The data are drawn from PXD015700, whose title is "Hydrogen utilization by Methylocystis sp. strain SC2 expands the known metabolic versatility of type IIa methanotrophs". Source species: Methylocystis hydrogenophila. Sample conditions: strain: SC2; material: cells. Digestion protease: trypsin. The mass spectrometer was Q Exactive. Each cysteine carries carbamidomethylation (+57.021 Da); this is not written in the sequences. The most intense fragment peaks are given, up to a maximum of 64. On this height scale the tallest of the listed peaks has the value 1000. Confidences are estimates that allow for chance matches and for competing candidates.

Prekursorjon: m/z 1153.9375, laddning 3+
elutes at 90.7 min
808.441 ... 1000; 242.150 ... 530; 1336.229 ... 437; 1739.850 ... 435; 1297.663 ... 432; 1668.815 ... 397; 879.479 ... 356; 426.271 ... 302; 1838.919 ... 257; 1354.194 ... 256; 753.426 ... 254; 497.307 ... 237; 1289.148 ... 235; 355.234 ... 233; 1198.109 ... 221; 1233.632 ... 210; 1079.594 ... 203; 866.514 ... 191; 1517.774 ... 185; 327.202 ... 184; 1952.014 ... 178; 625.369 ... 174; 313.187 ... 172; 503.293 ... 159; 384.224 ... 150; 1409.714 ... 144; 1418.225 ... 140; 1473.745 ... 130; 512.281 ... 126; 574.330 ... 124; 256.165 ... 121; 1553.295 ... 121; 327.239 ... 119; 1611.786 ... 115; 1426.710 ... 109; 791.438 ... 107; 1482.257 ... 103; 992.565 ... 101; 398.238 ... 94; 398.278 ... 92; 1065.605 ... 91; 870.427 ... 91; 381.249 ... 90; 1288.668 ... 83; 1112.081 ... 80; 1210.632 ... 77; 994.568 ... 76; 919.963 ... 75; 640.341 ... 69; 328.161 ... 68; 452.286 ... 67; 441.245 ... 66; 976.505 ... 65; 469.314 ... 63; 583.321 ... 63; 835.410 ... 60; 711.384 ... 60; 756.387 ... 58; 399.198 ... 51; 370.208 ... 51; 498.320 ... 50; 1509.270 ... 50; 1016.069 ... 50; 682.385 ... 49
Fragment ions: 503.29 [y4]; 574.33 [y5 +A]; 711.38 [y6 +H]; 808.44 [y7 +P]; 879.48 [y8 +A]; 992.57 [y9 +L]; 1079.59 [y10 +S]; 1210.63 [y11 +M]; 1297.66 [y12 +S]; 1426.71 [y13 +E]; 1611.79 [y15 +GQ]; 1668.82 [y16 +G]; 1739.85 [y17 +A]; 870.43 [y17^2+]; 1838.92 [y18 +V]; 919.96 [y18^2+]; 1952.01 [y19 +I]; 976.51 [y19^2+]; 1112.08 [y22^2+ +ASI]; 1198.11 [y24^2+ +GD]; 1233.63 [y25^2+ +A]; 1354.19 [y27^2+ +IQ]; 1418.23 [y28^2+ +Q]; 1482.26 [y29^2+ +Q]; 1517.77 [y30^2+ +A]; 1553.30 [y31^2+ +A]; 242.15 [b3 +AVA]; 355.23 [b4 +L]; 426.27 [b5 +A]; 497.31 [b6 +A]; 625.37 [b7 +Q]; 753.43 [b8 +Q]; 866.51 [b9 +I]; 994.57 [b10 +Q]; 1065.61 [b11 +A]; 1289.15 [y26-17^2+]; 1409.71 [y28-17^2+]; 1473.75 [y29-17^2+]; 1509.27 [y30-17^2+]; 327.24 [a4]; 398.28 [a5]; 469.31 [a6]; 256.17 [int. ALA]; 313.19 [int. IQA]; 327.20 [int. ALAA]; 328.16 [int. AQQ]; 370.21 [int. QQI]; 384.22 [int. LAAQ]; 399.20 [int. AAQQ]; 441.25 [int. AQQI]
Sequence: AVALAAQQIQAGDASIIVAGGQESMSLAPHASQLR, probability 99%
Elemental formula: C147H247N45O49S
Precursor error: -1.0 ppm
Share of listed intensity explained: 87%
Observed mass: 3458.791 Da